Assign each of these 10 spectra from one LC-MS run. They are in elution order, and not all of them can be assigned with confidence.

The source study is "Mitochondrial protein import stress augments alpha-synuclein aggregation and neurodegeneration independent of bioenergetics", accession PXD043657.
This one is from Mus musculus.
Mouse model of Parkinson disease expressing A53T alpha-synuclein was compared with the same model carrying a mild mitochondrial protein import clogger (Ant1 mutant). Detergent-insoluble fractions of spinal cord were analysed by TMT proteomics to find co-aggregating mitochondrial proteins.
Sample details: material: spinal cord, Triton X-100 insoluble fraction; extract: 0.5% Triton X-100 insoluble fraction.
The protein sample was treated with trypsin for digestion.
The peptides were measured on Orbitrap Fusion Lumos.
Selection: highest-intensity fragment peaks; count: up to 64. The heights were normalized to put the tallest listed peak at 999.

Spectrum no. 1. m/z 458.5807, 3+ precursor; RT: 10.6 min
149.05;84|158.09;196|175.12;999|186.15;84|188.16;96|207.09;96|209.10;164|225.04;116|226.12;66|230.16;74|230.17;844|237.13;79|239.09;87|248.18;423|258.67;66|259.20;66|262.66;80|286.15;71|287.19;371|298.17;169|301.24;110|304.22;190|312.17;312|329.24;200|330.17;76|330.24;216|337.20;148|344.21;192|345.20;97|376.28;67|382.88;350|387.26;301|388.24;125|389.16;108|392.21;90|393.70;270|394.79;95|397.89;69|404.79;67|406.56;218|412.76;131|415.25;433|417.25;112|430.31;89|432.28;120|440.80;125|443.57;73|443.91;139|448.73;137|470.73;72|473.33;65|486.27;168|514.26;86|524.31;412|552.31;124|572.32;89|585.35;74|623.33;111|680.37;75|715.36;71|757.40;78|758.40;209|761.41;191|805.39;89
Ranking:
* (tmt)-GQHQAHS(-h2o)LER	fair
* (tmt)-GQHQAHSLE(-h2o)R	speculative
These differ only in where the modification sits.
Assigned peaks for the first candidate: y1+ (175.12) | y3+ (417.25) | y4+ (486.27) | y5+ (623.33) | y5++ (312.17) | b1+ (287.19) | b2+ (415.25) | b3+ (552.31) | b4+ (680.37) | y1-NH3+ (158.09) | y2-H2O+ (286.15) | y7-NH3+ (805.39) | b7-NH3++ (470.73) | a1+ (259.20) | a2+ (387.26) | a3+ (524.31) | cleaved tag (230.17)

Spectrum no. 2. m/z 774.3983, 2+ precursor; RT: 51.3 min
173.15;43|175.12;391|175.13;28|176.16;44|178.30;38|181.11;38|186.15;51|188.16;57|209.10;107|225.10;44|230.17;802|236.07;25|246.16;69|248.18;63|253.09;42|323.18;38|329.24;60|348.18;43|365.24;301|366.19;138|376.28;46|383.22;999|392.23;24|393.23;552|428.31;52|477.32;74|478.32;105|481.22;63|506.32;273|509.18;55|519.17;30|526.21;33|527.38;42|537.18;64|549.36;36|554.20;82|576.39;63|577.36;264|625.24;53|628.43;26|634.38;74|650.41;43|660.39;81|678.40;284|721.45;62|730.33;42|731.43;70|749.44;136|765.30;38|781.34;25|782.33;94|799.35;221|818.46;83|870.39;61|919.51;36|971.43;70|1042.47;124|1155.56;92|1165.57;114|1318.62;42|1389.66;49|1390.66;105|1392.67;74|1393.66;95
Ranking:
* (tmt)-YLATAS(-h2o)TMDHAR	good
Assigned peaks: y1+ (175.12) | y2+ (246.16) | y3+ (383.22) | y6+ (730.33) | y7+ (799.35) | y8+ (870.39) | y9+ (971.43) | y10+ (1042.47) | y11+ (1155.56) | b1+ (393.23) | b2+ (506.32) | b3+ (577.36) | b4+ (678.40) | b5+ (749.44) | b6+ (818.46) | b7+ (919.51) | b9+ (1165.57) | y3-NH3+ (366.19) | y4-NH3+ (481.22) | y7-H2O+ (781.34) | y7-NH3+ (782.33) | b4-H2O+ (660.39) | b5-H2O+ (731.43) | a1+ (365.24) | a2+ (478.32) | a3+ (549.36) | a4+ (650.41) | a5+ (721.45) | internal-HA-CO (181.11) | internal-HA (209.10) | internal-DH-CO (225.10) | internal-DH (253.09) | cleaved tag (230.17)

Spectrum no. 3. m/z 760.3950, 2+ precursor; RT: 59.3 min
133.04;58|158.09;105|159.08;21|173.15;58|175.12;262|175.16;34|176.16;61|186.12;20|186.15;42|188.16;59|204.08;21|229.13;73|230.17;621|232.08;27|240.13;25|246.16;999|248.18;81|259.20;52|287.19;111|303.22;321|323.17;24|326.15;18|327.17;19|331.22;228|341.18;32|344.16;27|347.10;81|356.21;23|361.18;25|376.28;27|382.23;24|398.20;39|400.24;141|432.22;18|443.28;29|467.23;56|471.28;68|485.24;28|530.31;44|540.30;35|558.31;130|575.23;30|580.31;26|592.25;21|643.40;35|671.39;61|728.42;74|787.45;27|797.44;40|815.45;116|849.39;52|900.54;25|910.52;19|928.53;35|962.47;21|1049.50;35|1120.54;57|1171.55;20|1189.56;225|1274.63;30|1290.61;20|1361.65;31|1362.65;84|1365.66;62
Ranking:
* (tmt)-TS(-h2o)ASIGSLC(cam)ADAR	good
Assigned peaks: y1+ (175.12) | y2+ (246.16) | y3+ (361.18) | y4+ (432.22) | y5+ (592.25) | y8+ (849.39) | y9+ (962.47) | y10+ (1049.50) | y11+ (1120.54) | y12+ (1189.56) | b1+ (331.22) | b2+ (400.24) | b3+ (471.28) | b4+ (558.31) | b5+ (671.39) | b6+ (728.42) | b7+ (815.45) | b8+ (928.53) | b11+ (1274.63) | y1-NH3+ (158.09) | y2-NH3+ (229.13) | y3-NH3+ (344.16) | y5-NH3+ (575.23) | y12-H2O+ (1171.55) | b2-H2O+ (382.23) | b4-H2O+ (540.30) | b7-H2O+ (797.44) | b8-H2O+ (910.52) | a1+ (303.22) | a3+ (443.28) | a4+ (530.31) | a5+ (643.40) | a7+ (787.45) | a8+ (900.54) | internal-AS (159.08) | internal-C(cam)A-CO (204.08) | internal-C(cam)A (232.08) | internal-S(-h2o)ASI (341.18) | internal-C(cam)AD (347.10) | C(cam) immonium (133.04) | cleaved tag (230.17)

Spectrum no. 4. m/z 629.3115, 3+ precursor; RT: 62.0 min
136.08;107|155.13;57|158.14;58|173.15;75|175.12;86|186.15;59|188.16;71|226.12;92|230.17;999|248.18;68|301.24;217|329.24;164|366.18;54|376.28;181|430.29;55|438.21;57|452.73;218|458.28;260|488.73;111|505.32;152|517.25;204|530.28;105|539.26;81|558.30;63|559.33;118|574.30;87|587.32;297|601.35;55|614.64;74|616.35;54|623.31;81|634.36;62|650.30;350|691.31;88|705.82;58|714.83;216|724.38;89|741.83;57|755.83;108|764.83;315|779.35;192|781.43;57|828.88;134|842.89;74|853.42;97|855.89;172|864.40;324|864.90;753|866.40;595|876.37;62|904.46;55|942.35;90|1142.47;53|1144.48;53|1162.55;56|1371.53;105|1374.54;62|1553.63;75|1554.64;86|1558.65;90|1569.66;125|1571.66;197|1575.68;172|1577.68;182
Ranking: unassigned

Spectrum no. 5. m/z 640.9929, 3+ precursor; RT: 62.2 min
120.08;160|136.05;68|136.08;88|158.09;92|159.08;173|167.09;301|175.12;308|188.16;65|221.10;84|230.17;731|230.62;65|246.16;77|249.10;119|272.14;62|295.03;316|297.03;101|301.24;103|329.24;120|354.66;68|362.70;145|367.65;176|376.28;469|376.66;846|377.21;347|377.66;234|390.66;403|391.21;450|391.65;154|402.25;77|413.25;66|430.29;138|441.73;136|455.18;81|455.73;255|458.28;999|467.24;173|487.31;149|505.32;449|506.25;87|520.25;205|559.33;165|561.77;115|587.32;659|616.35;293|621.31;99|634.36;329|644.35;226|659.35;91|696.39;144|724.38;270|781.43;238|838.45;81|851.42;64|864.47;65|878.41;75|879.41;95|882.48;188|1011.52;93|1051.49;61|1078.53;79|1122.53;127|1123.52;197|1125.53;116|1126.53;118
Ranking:
* (tmt)-VEEHE(cam)ETFEEK(tmt)	fair
* (tmt)-VEEH(cam)EETFEEK(tmt)	speculative
These differ only in where the modification sits.
Assigned peaks for the first candidate: y1+ (376.28) | y2+ (505.32) | y3+ (634.36) | y4+ (781.43) | y5+ (882.48) | y6+ (1011.52) | b1+ (329.24) | b2+ (458.28) | b3+ (587.32) | b4+ (724.38) | b4++ (362.70) | b5++ (455.73) | b6++ (520.25) | y2-H2O+ (487.31) | y3-H2O+ (616.35) | y5-H2O+ (864.47) | b7-H2O+ (1122.53) | b7-H2O++ (561.77) | a1+ (301.24) | a2+ (430.29) | a3+ (559.33) | a4+ (696.39) | F immonium (120.08) | cleaved tag (230.17)

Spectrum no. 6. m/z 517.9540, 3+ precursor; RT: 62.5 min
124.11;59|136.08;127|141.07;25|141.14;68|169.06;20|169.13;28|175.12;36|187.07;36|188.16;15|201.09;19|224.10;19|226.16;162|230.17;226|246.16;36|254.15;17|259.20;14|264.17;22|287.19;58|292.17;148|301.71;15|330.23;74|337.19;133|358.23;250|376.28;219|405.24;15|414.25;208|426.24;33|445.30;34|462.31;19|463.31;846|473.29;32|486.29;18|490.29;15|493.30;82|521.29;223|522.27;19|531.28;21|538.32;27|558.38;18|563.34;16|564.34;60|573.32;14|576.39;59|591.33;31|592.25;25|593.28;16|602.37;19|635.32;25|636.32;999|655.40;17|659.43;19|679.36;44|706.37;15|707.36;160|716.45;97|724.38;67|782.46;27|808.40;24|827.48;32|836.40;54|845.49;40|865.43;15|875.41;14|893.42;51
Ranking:
* (tmt)-GAYDAQ(-nh3)GTLSK(tmt)	fair
Assigned peaks: y1+ (376.28) | y2+ (463.31) | y3+ (576.39) | y6+ (845.49) | b1+ (287.19) | b2+ (358.23) | b3+ (521.29) | b4+ (636.32) | b5+ (707.36) | b7+ (875.41) | y2-H2O+ (445.30) | y3-H2O+ (558.38) | y4-H2O+ (659.43) | y5-H2O+ (716.45) | y6-H2O+ (827.48) | y6-H2O++ (414.25) | a1+ (259.20) | a2+ (330.23) | a3+ (493.30) | a5+ (679.36) | internal-Q(-nh3)G-CO (141.07) | internal-Q(-nh3)G (169.06) | internal-DA (187.07) | Y immonium (136.08) | cleaved tag (230.17)

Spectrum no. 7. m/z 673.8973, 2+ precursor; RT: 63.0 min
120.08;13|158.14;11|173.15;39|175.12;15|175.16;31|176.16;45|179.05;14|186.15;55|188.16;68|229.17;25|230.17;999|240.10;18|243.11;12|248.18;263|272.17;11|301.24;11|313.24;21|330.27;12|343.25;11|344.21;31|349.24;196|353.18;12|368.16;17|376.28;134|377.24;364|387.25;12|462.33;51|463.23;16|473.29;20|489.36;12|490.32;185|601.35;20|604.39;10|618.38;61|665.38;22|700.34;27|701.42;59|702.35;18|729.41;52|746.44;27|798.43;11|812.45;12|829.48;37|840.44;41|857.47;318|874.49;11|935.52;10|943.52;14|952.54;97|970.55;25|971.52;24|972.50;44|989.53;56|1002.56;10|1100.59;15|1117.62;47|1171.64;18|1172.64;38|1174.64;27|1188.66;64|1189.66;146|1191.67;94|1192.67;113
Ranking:
* (tmt)-FLE(-h2o)QQNK(tmt)	good
Assigned peaks: y1+ (376.28) | y3+ (618.38) | y4+ (746.44) | y6+ (970.55) | b1+ (377.24) | b2+ (490.32) | b3+ (601.35) | b4+ (729.41) | b5+ (857.47) | b6+ (971.52) | y2-NH3+ (473.29) | y6-H2O+ (952.54) | b5-NH3+ (840.44) | a1+ (349.24) | a2+ (462.33) | a4+ (701.42) | a5+ (829.48) | a6+ (943.52) | precursor-NH3++ (665.38) | internal-LE(-h2o)Q (353.18) | internal-E(-h2o)QQ (368.16) | F immonium (120.08) | cleaved tag (230.17)

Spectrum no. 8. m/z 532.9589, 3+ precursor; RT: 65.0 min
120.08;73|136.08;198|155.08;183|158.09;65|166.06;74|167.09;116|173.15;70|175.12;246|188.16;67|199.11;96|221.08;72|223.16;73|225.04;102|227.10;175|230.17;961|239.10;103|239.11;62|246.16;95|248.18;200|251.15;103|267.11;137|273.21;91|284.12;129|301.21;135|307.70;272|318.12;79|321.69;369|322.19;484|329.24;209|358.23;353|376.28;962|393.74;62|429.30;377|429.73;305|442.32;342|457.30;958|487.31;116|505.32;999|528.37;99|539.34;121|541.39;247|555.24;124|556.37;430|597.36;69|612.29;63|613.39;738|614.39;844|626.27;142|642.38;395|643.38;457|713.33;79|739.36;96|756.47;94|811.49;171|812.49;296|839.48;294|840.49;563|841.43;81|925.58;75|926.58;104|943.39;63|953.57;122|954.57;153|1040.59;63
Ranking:
* (tmt)-VLVLDDTNH(cam)ER	speculative
Assigned peaks: y1+ (175.12) | y4+ (612.29) | y5+ (713.33) | y7+ (943.39) | b1+ (329.24) | b2+ (442.32) | b3+ (541.39) | y1-NH3+ (158.09) | cleaved tag (230.17)

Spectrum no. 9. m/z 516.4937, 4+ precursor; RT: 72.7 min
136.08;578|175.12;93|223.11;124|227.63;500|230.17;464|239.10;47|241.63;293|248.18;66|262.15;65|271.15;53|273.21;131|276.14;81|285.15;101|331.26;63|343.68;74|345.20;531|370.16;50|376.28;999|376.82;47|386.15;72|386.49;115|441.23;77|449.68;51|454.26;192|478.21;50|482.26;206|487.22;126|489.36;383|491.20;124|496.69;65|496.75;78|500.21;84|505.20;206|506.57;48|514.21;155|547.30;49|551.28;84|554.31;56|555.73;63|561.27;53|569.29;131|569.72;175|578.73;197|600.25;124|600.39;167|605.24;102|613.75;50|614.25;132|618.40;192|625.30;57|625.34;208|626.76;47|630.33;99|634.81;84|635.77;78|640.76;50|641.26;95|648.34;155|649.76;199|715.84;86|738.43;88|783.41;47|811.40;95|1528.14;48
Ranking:
* (tmt)-DHSYQEEAAM(ox)ELK(tmt) with a calcium ion in place of two protons (+37.947 Da); the site is not settled	good
Assigned peaks: y1+ (376.28) | y2+ (489.36) | y3+ (618.40) | y6++ (454.26) | b1+ (345.20) | b2+ (482.26) | b2++ (241.63) | b3+ (569.29) | b3++ (285.15) | b6++ (514.21) | b7++ (578.73) | b8++ (614.25) | b9++ (649.76) | y3-H2O+ (600.39) | b3-H2O+ (551.28) | b3-H2O++ (276.14) | b6-H2O++ (505.20) | b7-H2O++ (569.72) | b8-H2O++ (605.24) | b9-H2O++ (640.76) | Y immonium (136.08) | cleaved tag (230.17)

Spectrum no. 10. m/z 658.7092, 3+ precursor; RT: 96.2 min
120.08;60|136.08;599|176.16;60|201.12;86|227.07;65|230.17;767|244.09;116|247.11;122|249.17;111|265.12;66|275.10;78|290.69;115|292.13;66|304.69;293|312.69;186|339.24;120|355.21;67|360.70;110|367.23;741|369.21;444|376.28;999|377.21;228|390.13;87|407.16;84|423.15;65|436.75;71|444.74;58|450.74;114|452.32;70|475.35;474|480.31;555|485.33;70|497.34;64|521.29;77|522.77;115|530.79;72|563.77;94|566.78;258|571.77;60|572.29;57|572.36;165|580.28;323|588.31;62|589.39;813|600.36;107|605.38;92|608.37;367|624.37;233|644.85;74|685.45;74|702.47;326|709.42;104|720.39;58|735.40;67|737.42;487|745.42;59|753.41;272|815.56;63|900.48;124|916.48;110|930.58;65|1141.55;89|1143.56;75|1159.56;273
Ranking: no peptide assigned